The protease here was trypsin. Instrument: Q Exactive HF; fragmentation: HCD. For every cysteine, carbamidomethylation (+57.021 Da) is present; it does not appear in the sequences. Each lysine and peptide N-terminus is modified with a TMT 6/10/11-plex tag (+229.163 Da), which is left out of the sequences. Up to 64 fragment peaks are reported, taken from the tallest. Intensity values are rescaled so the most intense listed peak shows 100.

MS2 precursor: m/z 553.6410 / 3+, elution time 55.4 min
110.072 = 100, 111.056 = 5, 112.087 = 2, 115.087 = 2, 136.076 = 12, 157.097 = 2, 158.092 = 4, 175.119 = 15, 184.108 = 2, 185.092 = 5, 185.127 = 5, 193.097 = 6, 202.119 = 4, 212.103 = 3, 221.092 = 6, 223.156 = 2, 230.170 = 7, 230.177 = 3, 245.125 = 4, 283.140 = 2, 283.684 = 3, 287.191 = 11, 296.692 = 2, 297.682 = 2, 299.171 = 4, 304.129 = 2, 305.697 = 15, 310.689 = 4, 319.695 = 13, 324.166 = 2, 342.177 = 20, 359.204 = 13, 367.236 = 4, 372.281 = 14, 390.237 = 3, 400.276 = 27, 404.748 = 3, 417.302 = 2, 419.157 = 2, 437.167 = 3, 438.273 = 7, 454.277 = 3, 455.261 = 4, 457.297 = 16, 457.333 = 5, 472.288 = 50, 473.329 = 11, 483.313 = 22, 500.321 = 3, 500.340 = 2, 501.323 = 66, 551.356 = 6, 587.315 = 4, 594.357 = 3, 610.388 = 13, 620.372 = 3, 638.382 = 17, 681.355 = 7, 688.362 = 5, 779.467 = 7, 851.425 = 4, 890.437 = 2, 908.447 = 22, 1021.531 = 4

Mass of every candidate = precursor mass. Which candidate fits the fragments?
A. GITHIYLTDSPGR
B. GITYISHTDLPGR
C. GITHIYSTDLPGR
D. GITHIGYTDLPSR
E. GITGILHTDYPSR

GITHIGYTDLPSR, labeled D. Match counts for b and y ions: 8 for A, 4 for B, 8 for C, 14 for D and 5 for E.

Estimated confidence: very strong, 99%
Ion assignments: 110.072 -> imm. H, 112.087 -> imm. R-NH3, 136.076 -> imm. Y, 157.097 -> internal PS-CO, 158.092 -> y1-NH3, 175.119 -> y1, 185.092 -> internal PS, 193.097 -> internal GY-CO, 221.092 -> internal GY, 230.170 -> intact tag, 245.125 -> y2-NH3, 287.191 -> b1, 310.689 -> b4-H2O++, 319.695 -> b4++, 342.177 -> y3-NH3, 359.204 -> y3, 372.281 -> a2, 400.276 -> b2, 404.748 -> b6++, 437.167 -> internal GYTD, 454.277 -> y4-H2O, 455.261 -> y4-NH3, 472.288 -> y4, 473.329 -> a3, 483.313 -> b3-H2O, 501.323 -> b3, 587.315 -> y5, 610.388 -> a4, 620.372 -> b4-H2O, 638.382 -> b4, 688.362 -> y6, 851.425 -> y7, 890.437 -> y8-H2O, 908.447 -> y8, 1021.531 -> y9